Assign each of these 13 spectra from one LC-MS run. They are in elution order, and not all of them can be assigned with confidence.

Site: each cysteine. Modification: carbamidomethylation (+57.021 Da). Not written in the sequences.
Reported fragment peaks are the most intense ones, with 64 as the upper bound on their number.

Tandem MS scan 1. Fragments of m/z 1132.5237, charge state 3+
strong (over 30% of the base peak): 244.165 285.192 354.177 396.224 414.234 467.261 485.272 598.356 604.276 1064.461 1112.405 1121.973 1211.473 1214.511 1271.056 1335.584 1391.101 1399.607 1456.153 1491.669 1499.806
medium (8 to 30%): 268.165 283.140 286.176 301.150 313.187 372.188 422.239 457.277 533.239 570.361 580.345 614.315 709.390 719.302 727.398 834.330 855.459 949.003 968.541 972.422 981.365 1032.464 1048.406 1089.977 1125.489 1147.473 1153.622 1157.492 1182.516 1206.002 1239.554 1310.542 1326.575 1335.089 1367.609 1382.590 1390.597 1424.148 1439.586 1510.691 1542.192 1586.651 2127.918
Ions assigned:
244.165	y2 +PK
533.239	y4 +CE
604.276	y5 +A
719.302	y6 +D
834.330	y7 +D
981.365	y8 +M[Oxidation]
1112.405	y9 +M
1211.473	y10 +V
1310.542	y11 +V
1439.586	y12 +E
1586.651	y13 +F
2127.918	y20
1064.461	y20++
1121.973	y21++ +N[Deamidated]
1157.492	y22++ +A
1214.511	y23++ +N
1271.056	y24++ +L
1335.089	y25++ +Q
1399.607	y26++ +E
1456.153	y27++ +I
1491.669	y28++ +A
1542.192	y29++ +T
313.187	b4
414.234	b5 +T
485.272	b6 +A
598.356	b7 +I
727.398	b8 +E
855.459	b9 +Q
968.541	b10 +L
1153.622	b12 +NA
1048.406	y9-CH4SO
1147.473	y10-CH4SO
1032.464	y20-CH4SO++
1089.977	y21-CH4SO++
1125.489	y22-CH4SO++
1182.516	y23-CH4SO++
1206.002	y23-NH3++
1326.575	y25-NH3++
1367.609	y26-CH4SO++
1390.597	y26-H2O++
1391.101	y26-NH3++
1424.148	y27-CH4SO++
396.224	b5-H2O
467.261	b6-H2O
580.345	b7-H2O
709.390	b8-H2O
285.192	a4
457.277	a6
570.361	a7
268.165	int ALT-H2O
286.176	int ALT
1335.584	y25++ iso1
Best candidate: AGALTAIEQLNAN[Deamidated]GGAGGNKFEVVMM[Oxidation]DDACEPK, fairly confident
Backbone bonds with an ion: 21 of 32

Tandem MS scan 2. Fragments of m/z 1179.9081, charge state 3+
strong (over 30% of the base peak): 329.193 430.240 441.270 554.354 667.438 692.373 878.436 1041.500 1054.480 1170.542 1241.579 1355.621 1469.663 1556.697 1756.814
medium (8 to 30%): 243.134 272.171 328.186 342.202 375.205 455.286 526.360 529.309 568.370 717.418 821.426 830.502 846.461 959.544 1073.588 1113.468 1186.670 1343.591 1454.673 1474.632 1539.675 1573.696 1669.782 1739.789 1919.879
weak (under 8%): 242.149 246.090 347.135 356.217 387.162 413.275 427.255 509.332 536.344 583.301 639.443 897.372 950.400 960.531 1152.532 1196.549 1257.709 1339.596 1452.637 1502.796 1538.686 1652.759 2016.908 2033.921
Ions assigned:
272.171	y2 +PR
329.193	y3 +G
430.240	y4 +T
529.309	y5 +V
692.373	y6 +Y
878.436	y8 +GE
1041.500	y9 +Y
1170.542	y10 +E
1241.579	y11 +A
1355.621	y12 +N
1469.663	y13 +N
1556.697	y14 +S
1669.782	y15 +I
1756.814	y16 +S
1919.879	y17 +Y
2033.921	y18 +N
441.270	b4
554.354	b5 +L
667.438	b6 +I
830.502	b7 +Y
959.544	b8 +E
1073.588	b10 +GG
1186.670	b11 +I
1257.709	b12 +A
1502.796	b14 +NM
1152.532	y10-H2O
1452.637	y13-NH3
1538.686	y14-H2O
1539.675	y14-NH3
1652.759	y15-NH3
1739.789	y16-NH3
2016.908	y18-NH3
536.344	b5-H2O
413.275	a4
526.360	a5
639.443	a6
242.149	int GIA
246.090	int NM
328.186	int IVD
342.202	int DLI
387.162	int SNNA
Best candidate: LIVDLIYEGGIANMNYSISNNAEYGEYVTGPR selected as M+2, confident
Backbone bonds with an ion: 24 of 31

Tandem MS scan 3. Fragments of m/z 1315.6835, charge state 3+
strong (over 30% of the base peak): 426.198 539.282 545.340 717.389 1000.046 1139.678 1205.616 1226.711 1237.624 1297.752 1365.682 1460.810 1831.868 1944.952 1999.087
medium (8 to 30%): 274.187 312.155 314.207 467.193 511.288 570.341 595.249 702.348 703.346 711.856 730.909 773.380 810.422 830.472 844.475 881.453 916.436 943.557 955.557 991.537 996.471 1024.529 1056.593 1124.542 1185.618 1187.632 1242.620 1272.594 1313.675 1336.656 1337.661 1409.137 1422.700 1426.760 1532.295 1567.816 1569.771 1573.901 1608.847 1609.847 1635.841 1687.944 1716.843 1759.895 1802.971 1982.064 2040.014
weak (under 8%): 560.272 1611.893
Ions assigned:
545.340	y4
717.389	y6 +GD
830.472	y7 +L
943.557	y8 +L
1139.678	y10 +PV
570.341	y10++
1226.711	y11 +S
1297.752	y12 +A
1460.810	y13 +Y
730.909	y13++
1573.901	y14 +I
1687.944	y15 +N
844.475	y15++
1802.971	y16 +D
1999.087	y18 +PV
1000.046	y18++
1056.593	y19++ +I
1187.632	y21++ +FD
1635.841	y29++
314.207	b3 +VLT
560.272	b5 +MD
810.422	b7 +LH
881.453	b8 +A
1124.542	b10 +DQ
1237.624	b11 +I
1365.682	b12 +Q
1422.700	b13 +G
711.856	b13++
1569.771	b14 +F
1716.843	b15 +F
1831.868	b16 +D
916.436	b16++
1944.952	b17 +I
1982.064	y18-NH3
991.537	y18-NH3++
703.346	b13-NH3++
312.155	int PVD
426.198	int PVDN
467.193	int GFFD
539.282	int PVDNI
702.348	int PVDNIY
Best candidate: VLTMDLHADQIQGFFDIPVDNIYASPVLLGDLREK selected as M+2, confident
Backbone bonds with an ion: 24 of 34

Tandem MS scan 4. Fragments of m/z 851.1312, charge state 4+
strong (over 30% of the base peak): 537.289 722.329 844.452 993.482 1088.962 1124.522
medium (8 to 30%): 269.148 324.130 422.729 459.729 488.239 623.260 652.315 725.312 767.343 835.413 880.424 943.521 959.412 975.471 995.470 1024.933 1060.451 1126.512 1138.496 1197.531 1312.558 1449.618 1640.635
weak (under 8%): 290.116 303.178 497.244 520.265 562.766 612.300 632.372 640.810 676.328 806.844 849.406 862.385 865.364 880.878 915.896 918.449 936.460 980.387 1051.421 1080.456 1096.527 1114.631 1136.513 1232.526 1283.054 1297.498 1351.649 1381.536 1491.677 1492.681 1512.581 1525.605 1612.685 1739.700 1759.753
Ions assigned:
303.178	y2 +QR
537.289	y4 +PH
269.148	y4++
652.315	y5 +D
767.343	y6 +D
880.424	y7 +I
1197.531	y10 +AMD
1312.558	y11 +D
1449.618	y12 +H
725.312	y12++
1612.685	y13 +Y
806.844	y13++
1759.753	y14 +F
915.896	y15++ +A
959.412	y16++ +S
1024.933	y17++ +M
1060.451	y18++ +A
1088.962	y19++ +G
1138.496	y20++ +V
1232.526	y22++ +GM
1283.054	y23++ +T
324.130	b3 +DAH
623.260	b6 +PMA
722.329	b7 +V
835.413	b8 +L
936.460	b9 +T
993.482	b10 +G
497.244	b10++
1124.522	b11 +M
562.766	b11++
612.300	b12++ +V
640.810	b13++ +G
1351.649	b14 +A
676.328	b14++
520.265	y4-NH3
1080.456	y19-NH3++
918.449	b9-H2O
459.729	b9-H2O++
975.471	b10-H2O
488.239	b10-H2O++
1096.527	a11
290.116	int TGM
Best candidate: DAHPMAVLTGMVGAMSAFYHDAMDIDDPHQR selected as M+2, confident
Backbone bonds with an ion: 22 of 30

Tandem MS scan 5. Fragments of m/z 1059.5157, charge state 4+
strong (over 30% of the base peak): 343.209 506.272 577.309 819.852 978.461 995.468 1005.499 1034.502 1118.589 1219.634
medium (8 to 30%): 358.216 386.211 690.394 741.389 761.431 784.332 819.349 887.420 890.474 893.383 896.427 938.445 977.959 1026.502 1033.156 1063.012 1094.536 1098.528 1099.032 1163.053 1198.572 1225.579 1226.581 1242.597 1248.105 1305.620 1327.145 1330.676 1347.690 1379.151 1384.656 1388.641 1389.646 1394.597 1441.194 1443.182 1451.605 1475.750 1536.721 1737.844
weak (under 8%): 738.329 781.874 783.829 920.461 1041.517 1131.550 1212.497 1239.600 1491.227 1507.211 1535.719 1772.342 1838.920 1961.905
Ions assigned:
343.209	y3 +APR
506.272	y4 +Y
577.309	y5 +A
690.394	y6 +L
761.431	y7 +A
890.474	y8 +E
1005.499	y9 +D
1118.589	y10 +L
1219.634	y11 +T
1347.690	y12 +Q
1475.750	y13 +Q
1737.844	y15 +DF
741.389	b6
1041.517	b8 +YH
781.874	b12++
896.427	b14++ +TQ
977.959	b15++ +Y
1034.502	b16++ +L
1063.012	b17++ +G
1098.528	b18++ +A
1163.053	b19++ +E
1198.572	b20++ +A
1248.105	b21++ +V
1305.620	b22++ +D
1379.151	b23++ +F
1443.182	b24++ +Q
1507.211	b25++ +Q
1330.676	y12-NH3
1327.145	y24-NH3++
887.420	b7-NH3
1239.600	b21-NH3++
978.461	b15++ iso1
1099.032	b18++ iso1
Best candidate: LRENLDYHNFM[Oxidation]LTQYLGAEAVDFQQTLDEALAYAPR selected as M+3, confident
Backbone bonds with an ion: 23 of 35

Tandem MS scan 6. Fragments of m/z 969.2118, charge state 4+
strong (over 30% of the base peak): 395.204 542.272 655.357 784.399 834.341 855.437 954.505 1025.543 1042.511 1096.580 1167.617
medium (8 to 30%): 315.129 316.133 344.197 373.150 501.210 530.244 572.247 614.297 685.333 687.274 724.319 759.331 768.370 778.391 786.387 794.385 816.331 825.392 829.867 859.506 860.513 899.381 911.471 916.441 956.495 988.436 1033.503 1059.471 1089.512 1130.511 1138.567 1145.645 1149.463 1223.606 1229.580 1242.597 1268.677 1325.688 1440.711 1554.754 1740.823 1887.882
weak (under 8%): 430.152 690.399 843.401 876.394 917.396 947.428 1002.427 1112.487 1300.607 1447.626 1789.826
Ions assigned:
395.204	y3 +YGR
542.272	y4 +F
655.357	y5 +L
784.399	y6 +E
855.437	y7 +A
954.505	y8 +V
1025.543	y9 +A
1096.580	y10 +A
1167.617	y11 +A
1325.688	y13 +GT
1440.711	y14 +D
1554.754	y15 +N
1740.823	y17 +GE
1887.882	y18 +F
1042.511	y20++ +PV
373.150	b3 +AWD
501.210	b4 +Q
572.247	b5 +A
687.274	b6 +D
834.341	b7 +F
1002.427	b9 +PA
1149.463	b10 +M[Oxidation]
1447.626	b13 +LNA
1789.826	b17
1033.503	y20-H2O++
816.331	b7-H2O
315.129	int DQA
316.133	int PAM[Oxidation]
344.197	int PVF
614.297	int PAM[Oxidation]LNA
Best candidate: AWDQADFPAM[Oxidation]LNAATGLPVFGENDGTAAAVAELFYGR selected as M+1, fairly confident / AWDQADFPSMLNAATGLPVFGENDGTAAAVAELFYGR selected as M+1, doubtful
More than one sequence is compatible with the scan.
Backbone bonds with an ion: 23 of 36

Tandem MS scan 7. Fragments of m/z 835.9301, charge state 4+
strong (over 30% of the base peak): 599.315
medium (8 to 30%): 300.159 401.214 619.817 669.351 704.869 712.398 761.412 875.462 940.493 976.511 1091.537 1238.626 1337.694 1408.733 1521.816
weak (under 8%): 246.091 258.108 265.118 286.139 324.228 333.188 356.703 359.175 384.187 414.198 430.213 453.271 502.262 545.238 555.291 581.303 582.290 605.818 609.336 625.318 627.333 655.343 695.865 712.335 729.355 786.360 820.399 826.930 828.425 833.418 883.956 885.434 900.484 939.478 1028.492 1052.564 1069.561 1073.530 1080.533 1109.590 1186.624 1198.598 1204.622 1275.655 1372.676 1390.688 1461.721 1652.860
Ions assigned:
401.214	y3 +PER
502.262	y4 +T
599.315	y5 +P
300.159	y5++
712.398	y6 +I
356.703	y6++
875.462	y7 +Y
976.511	y8 +T
1091.537	y9 +D
1204.622	y10 +L
1275.655	y11 +A
1390.688	y12 +D
1461.721	y13 +A
324.228	b3 +[Delta:H(2)C(2)]-LAL
453.271	b4 +E
625.318	b6 +GD
939.478	b9 +KGE
1052.564	b10 +L
1109.590	b11 +G
555.291	b11++
1238.626	b12 +E
619.817	b12++
1337.694	b13 +V
669.351	b13++
1408.733	b14 +A
704.869	b14++
1521.816	b15 +I
761.412	b15++
1652.860	b16 +M
826.930	b16++
883.956	b17++ +N
940.493	b18++ +L
384.187	y3-NH3
581.303	y5-H2O
582.290	y5-NH3
1073.530	y9-H2O
1372.676	y12-H2O
695.865	b14-H2O++
246.091	int MN
258.108	int ADA
265.118	int TY
286.139	int GEV
359.175	int IMN
414.198	int NLAD
430.213	int AIMN
Best candidate: [Delta:H(2)C(2)]-LALEGDKGELGEVAIMNLADALDTYIPTPER, tentative

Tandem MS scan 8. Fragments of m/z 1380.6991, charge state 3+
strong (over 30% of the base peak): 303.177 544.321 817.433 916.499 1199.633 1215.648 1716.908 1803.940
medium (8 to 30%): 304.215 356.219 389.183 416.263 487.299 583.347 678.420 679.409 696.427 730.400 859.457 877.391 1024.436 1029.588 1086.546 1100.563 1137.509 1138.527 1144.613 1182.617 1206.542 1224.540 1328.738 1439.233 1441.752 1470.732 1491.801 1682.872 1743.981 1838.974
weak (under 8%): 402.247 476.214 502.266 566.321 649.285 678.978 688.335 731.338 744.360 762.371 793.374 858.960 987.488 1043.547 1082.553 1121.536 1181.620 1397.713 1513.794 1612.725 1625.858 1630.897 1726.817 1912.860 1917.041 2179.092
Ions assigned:
303.177	y3 +GAR
416.263	y4 +I
487.299	y5 +A
544.321	y6 +G
730.400	y7 +W
817.433	y8 +S
916.499	y9 +V
1029.588	y10 +L
1144.613	y11 +D
1215.648	y12 +A
1328.738	y13 +I
1491.801	y14 +Y
1716.908	y16 +PQ
858.960	y16++
1803.940	y17 +S
1917.041	y18 +I
2179.092	y20 +DM[Oxidation]
1470.732	y27++
356.219	b3 +ELL
583.347	b5 +LN
696.427	b6 +I
1043.547	b9 +SEM
1100.563	b10 +G
1199.633	b11 +V
566.321	b5-NH3
678.420	b6-H2O
679.409	b6-NH3
1082.553	b10-H2O
1181.620	b11-H2O
1182.617	b11-NH3
389.183	int PQY
476.214	int SPQY
502.266	int PQYI
649.285	int PTGTEY
688.335	int PQYIAD
859.457	y16++ iso1
Best candidate: ELLLNISEMGVPTGTEYLDM[Oxidation]ISPQYIADLVSWGAIGAR selected as M+1, confident
Backbone bonds with an ion: 22 of 37

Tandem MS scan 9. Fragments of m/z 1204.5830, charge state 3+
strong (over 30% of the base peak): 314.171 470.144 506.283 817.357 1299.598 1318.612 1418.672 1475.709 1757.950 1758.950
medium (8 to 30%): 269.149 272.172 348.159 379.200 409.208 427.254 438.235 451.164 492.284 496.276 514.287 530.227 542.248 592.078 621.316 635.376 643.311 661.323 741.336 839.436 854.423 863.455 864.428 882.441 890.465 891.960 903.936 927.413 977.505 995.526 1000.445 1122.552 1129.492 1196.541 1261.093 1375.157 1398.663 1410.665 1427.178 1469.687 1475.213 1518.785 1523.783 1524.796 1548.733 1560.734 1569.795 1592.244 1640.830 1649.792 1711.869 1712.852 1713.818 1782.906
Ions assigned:
379.200	y3 +MTK
492.284	y4 +I
863.455	y7 +LEE
1569.795	y14
1640.830	y15 +A
1711.869	y16 +A
1782.906	y17 +A
891.960	y17++
1261.093	y23++
1318.612	y24++ +D
1375.157	y25++ +L
1418.672	y26++ +S
1475.213	y27++ +I
1548.733	y28++ +M[Oxidation]
1592.244	y29++ +S
314.171	b3 +DVV
427.254	b4 +L
514.287	b5 +S
661.323	b6 +M[Oxidation]
496.276	b5-H2O
643.311	b6-H2O
348.159	int LSM[Oxidation]
1475.709	y27++ iso1
Best candidate: DVVLSM[Oxidation]ISLDYDDTLMAAAGHQAEAILEEIMTK selected as M+2, confident
Backbone bonds with an ion: 15 of 32

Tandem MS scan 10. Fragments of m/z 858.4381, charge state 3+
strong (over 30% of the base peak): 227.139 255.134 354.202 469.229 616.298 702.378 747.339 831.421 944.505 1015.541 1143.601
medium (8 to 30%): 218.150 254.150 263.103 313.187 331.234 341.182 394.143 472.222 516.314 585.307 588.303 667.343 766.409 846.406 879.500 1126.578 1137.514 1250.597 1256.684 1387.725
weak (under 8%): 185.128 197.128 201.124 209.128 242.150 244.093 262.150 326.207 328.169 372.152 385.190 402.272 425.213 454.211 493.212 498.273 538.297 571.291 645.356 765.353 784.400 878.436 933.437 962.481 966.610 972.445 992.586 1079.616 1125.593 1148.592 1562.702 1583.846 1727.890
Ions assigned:
218.150	y2 +AK
331.234	y3 +I
402.272	y4 +A
516.314	y5 +N
645.356	y6 +E
702.378	y7 +G
831.421	y8 +E
944.505	y9 +L
1015.541	y10 +A
1143.601	y11 +Q
1256.684	y12 +I
1387.725	y13 +M
1583.846	y15 +PV
1727.890	y17 +SG
255.134	b2 +[Delta:H(2)C(2)]-DL
354.202	b3 +V
469.229	b4 +D
616.298	b5 +F
747.339	b6 +M
846.406	b7 +V
933.437	b8 +S
201.124	y2-NH3
1125.593	y11-H2O
1126.578	y11-NH3
972.445	b9-H2O
227.139	a2
326.207	a3
588.303	a5
185.128	int AL
197.128	int PV
242.150	int IQ
244.093	int EN
254.150	int GPV
263.103	int DF
313.187	int IQA
328.169	int PVM
341.182	int VSGP
372.152	int GENA
385.190	int GPVM
394.143	int DFM
493.212	int VDFM
Best candidate: [Delta:H(2)C(2)]-DLVDFMVSGPVMIQALEGENAIAK, fairly confident
Backbone bonds with an ion: 20 of 23

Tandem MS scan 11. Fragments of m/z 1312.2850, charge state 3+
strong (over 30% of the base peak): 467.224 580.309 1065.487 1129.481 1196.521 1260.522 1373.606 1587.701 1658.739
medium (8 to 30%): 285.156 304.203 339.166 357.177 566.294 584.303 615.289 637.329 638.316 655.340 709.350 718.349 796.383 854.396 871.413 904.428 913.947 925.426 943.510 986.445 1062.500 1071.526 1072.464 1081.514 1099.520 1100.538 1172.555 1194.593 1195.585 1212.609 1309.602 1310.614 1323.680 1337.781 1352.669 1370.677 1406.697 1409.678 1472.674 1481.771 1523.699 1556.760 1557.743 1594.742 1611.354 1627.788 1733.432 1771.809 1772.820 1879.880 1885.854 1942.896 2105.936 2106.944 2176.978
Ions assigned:
467.224	y3 +YER
580.309	y4 +L
709.350	y5 +E
796.383	y6 +S
925.426	y7 +E
1072.464	y8 +M[Oxidation]
1129.481	y9 +G
1260.522	y10 +M
1373.606	y11 +L
1472.674	y12 +V
1587.701	y13 +D
1658.739	y14 +A
1771.809	y15 +L
1885.854	y16 +N
1942.896	y17 +G
2105.936	y18 +Y
2176.978	y19 +A
584.303	b6
655.340	b7 +A
871.413	b9 +TD
986.445	b10 +D
1099.520	b11 +I
1212.609	b12 +I
1370.677	b14 +SA
1556.760	b15 +W
1627.788	b16 +A
1065.487	y9-CH4SO
1196.521	y10-CH4SO
1309.602	y11-CH4SO
1523.699	y13-CH4SO
1594.742	y14-CH4SO
566.294	b6-H2O
637.329	b7-H2O
638.316	b7-NH3
854.396	b9-NH3
1081.514	b11-H2O
1194.593	b12-H2O
1195.585	b12-NH3
1352.669	b14-H2O
1071.526	a11
285.156	int LGN
1310.614	y11-CH4SO iso1
1772.820	y15 iso1
2106.944	y18 iso1
Best candidate: EVLGNAATDDIISAWAQAYGNLADVLMGM[Oxidation]ESELYER selected as M+3, confident
Backbone bonds with an ion: 26 of 35

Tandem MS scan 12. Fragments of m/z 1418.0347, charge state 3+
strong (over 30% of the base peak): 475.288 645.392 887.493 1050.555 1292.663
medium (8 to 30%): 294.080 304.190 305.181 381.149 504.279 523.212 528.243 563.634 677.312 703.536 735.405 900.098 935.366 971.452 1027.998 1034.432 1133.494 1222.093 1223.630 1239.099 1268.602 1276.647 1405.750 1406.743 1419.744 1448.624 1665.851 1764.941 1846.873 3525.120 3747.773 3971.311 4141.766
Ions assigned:
305.181	y3 +TGK
475.288	y5 +GL
645.392	y7 +AV
887.493	y10 +GGQ
1050.555	y11 +Y
1292.663	y13 +NQ
1405.750	y14 +I
1665.851	y16 +M[Oxidation]L
1764.941	y17 +V
935.366	b8
1034.432	b9 +V
1133.494	b10 +V
1448.624	b12 +EW
1406.743	y14 iso1
Best candidate: VTDEETMEVVEWVLGGEVQQDIVM[Oxidation]LINQYGGQAVGLTGK selected as M+1, fairly confident
Backbone bonds with an ion: 13 of 38

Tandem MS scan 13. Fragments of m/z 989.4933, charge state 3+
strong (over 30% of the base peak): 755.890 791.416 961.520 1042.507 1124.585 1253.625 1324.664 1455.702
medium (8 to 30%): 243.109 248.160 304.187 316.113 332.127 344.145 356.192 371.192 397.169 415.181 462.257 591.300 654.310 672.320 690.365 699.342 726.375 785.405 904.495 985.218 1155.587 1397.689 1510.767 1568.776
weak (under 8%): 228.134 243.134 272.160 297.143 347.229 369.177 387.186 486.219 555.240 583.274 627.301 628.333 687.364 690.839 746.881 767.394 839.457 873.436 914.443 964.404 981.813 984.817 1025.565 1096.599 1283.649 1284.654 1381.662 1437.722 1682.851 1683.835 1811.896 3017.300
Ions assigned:
248.160	y2 +TK
347.229	y3 +V
462.257	y4 +D
591.300	y5 +E
690.365	y6 +V
791.416	y7 +T
904.495	y8 +L
961.520	y9 +G
1124.585	y10 +Y
1253.625	y11 +E
1324.664	y12 +A
1455.702	y13 +M
1568.776	y14 +L
316.113	b3 +AN[Deamidated]E
415.181	b4 +V
486.219	b5 +A
672.320	b7 +SV
785.405	b8 +I
914.443	b9 +E
1042.507	b10 +Q
1155.587	b11 +I
1283.649	b12 +Q
1397.689	b13 +N
1510.767	b14 +L
397.169	b4-H2O
555.240	b6-H2O
654.310	b7-H2O
767.394	b8-H2O
387.186	a4
228.134	int NL
243.109	int QN
243.134	int IE
272.160	int GLT
332.127	int MAE
344.145	int N[Deamidated]EV
356.192	int IQN
371.192	int IEQ
1284.654	b12 iso1
Best candidate: AN[Deamidated]EVASVIEQIQNLMAEYGLTVEDVTK selected as M+1, fairly confident
Backbone bonds with an ion: 22 of 26

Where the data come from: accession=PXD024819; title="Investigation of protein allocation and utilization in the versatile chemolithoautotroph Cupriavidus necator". Sample origin: Cupriavidus necator H16. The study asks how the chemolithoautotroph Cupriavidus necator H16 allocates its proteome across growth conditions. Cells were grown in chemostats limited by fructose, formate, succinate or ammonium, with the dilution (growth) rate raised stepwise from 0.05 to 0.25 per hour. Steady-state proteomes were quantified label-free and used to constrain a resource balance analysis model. Experimental condition: strain: H16 (DSM 428); genome: GCA_000009285.2; material: whole cells; setting: chemostat steady state; medium: minimal medium, ammonium limitation (fructose carbon source); dilution rate: 0.20 per hour. Proteolytic enzyme: trypsin. Spectra were acquired by HCD fragmentation; the instrument was Q Exactive HF.